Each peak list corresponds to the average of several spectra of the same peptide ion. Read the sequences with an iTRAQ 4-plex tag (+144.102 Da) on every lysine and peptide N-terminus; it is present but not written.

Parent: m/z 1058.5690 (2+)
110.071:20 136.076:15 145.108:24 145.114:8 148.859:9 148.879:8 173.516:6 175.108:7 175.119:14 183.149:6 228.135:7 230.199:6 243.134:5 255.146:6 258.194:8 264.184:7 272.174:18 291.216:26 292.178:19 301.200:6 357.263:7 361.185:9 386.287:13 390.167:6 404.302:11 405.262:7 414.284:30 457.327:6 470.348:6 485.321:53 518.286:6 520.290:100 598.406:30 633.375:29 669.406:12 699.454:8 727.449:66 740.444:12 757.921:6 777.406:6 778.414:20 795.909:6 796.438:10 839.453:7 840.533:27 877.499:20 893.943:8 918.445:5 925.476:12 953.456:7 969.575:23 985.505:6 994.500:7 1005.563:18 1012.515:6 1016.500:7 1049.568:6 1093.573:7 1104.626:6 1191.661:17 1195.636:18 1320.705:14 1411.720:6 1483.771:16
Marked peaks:
| m/z | ion |
|---|---|
| 175.119 | y1+ |
| 272.174 | y2+ |
| 669.406 | y6+ |
| 740.444 | y7+ |
| 877.499 | y8+ |
| 1005.563 | y9+ |
| 1104.626 | y10+ |
| 1191.661 | y11+ |
| 1320.705 | y12+ |
| 1483.771 | y13+ |
| 292.178 | b1+ |
| 405.262 | b2+ |
| 520.290 | b3+ |
| 633.375 | b4+ |
| 796.438 | b5+ |
| 925.476 | b6+ |
| 1012.515 | b7+ |
| 255.146 | y2-NH3+ |
| 994.500 | b7-H2O+ |
| 1093.573 | b8-H2O+ |
| 264.184 | a1+ |
| 1049.568 | precursor-H2O++ |
| 228.135 | int. VQ |
| 110.071 | imm H |
| 136.076 | imm Y |
| 145.108 | intact tag |
Plausible peptides:
1) FIDIYESVQHAGNIIPR (confidence 99%)
Modified residues: only the fixed ones; Chemical formula: C94[13C]3H150N25[15N]O27; Monoisotopic mass: 2115.1235 Da; Share of listed intensity explained: 46%; Bonds covered: 13 of 16; Order not shown by the fragments: G12-I15

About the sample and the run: Sampled organism(s): Plasmodium falciparum. Fragmentation was done with HCD.